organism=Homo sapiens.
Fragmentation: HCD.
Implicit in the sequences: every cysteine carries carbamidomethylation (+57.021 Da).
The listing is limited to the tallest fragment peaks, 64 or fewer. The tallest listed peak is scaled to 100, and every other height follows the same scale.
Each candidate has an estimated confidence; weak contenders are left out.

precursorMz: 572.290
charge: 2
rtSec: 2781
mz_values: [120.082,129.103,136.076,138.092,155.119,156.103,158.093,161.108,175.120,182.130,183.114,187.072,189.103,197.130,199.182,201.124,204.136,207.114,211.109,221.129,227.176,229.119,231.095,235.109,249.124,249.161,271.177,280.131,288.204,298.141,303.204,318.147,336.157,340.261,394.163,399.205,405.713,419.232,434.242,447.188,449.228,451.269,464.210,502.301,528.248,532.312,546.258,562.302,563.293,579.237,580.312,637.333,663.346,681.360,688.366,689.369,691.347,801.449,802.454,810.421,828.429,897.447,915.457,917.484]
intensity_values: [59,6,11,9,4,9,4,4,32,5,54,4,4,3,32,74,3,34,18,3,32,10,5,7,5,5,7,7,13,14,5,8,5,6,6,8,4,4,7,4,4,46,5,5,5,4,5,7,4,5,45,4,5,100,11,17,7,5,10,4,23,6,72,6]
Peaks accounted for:
F immonium: 120.082
Y immonium: 136.076
y1-NH3: 158.093
y1: 175.120
a2: 201.124
int. SF-CO: 207.114
b2-H2O: 211.109
int. FT-CO: 221.129
b2: 229.119
int. SF: 235.109
int. FT: 249.124
y2-NH3: 271.177
y2: 288.204
b3-H2O: 298.141
int. SFT-H2O: 318.147
int. SFT: 336.157
int. TEY: 394.163
y6-H2O^2: 405.713
y3-NH3: 434.242
y7-H2O^2: 449.228
y3: 451.269
b5-H2O: 546.258
y4-H2O: 562.302
y4: 580.312
y5-H2O: 663.346
y5: 681.360
y6-H2O: 810.421
y6: 828.429
y7-H2O: 897.447
y7: 915.457
Putative IDs:
  EVSFTEYIR: secure
PTMs: none
Molecular formula: C52H78N12O17
Source protein: Transmembrane protease serine 11B (TMPRSS11B, Q86T26)
Taxon: Homo sapiens